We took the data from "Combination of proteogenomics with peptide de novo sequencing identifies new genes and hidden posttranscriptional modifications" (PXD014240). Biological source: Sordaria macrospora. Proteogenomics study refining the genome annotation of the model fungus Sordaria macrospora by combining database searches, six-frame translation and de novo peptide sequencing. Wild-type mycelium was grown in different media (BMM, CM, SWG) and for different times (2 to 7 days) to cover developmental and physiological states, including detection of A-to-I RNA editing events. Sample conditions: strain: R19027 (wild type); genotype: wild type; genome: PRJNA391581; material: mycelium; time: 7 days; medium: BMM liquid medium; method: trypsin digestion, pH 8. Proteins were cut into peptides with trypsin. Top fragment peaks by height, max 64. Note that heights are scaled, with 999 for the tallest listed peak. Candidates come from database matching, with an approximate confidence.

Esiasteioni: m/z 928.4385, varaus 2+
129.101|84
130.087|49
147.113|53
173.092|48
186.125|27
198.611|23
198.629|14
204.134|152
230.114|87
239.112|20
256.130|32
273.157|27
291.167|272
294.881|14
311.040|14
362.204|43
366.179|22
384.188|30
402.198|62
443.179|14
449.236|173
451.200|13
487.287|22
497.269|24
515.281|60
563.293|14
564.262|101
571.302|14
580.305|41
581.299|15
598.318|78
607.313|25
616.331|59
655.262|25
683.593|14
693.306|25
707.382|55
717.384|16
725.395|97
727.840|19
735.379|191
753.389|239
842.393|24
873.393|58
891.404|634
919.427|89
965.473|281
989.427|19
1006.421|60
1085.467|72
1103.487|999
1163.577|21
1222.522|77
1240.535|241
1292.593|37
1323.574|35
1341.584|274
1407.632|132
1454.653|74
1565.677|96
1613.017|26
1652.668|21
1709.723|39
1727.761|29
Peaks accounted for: y_1-H2O 129.101 | y_1-NH3 130.087 | y_1 147.113 | b_2 173.092 | y_2-H2O 186.125 | y_2 204.134 | int TQ 230.114 | int TH 239.112 | b_3-H2O 256.130 | y_3-H2O 273.157 | y_3 291.167 | y_4 362.204 | b_4-H2O 384.188 | b_4 402.198 | int DPTE 443.179 | y_5 449.236 | a_5 487.287 | b_5-H2O 497.269 | b_5 515.281 | y_6 564.262 | b_6-H2O 598.318 | b_6 616.331 | y_7 693.306 | a_7 725.395 | y_14^2+ 727.840 | b_7-H2O 735.379 | b_7 753.389 | y_16^2+ 842.393 | y_9-H2O 873.393 | y_9 891.404 | precursor-H2O^2+ 919.427 | b_9 965.473 | y_10 1006.421 | y_11-H2O 1085.467 | y_11 1103.487 | b_11 1163.577 | y_12-H2O 1222.522 | y_12 1240.535 | b_12 1292.593 | y_13-H2O 1323.574 | y_13 1341.584 | b_13 1407.632 | y_14 1454.653
Suggested sequence: ATTQLTHPDPTEDSASGK, 99%
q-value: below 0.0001
Protein match: acetylornithine transaminase (SMACR_04149, A0A8S8ZNZ3)
Residues: 34-51
Observed mass: 1854.862 Da
Order taken from the database: A1-T2, T3-Q4, P10-T11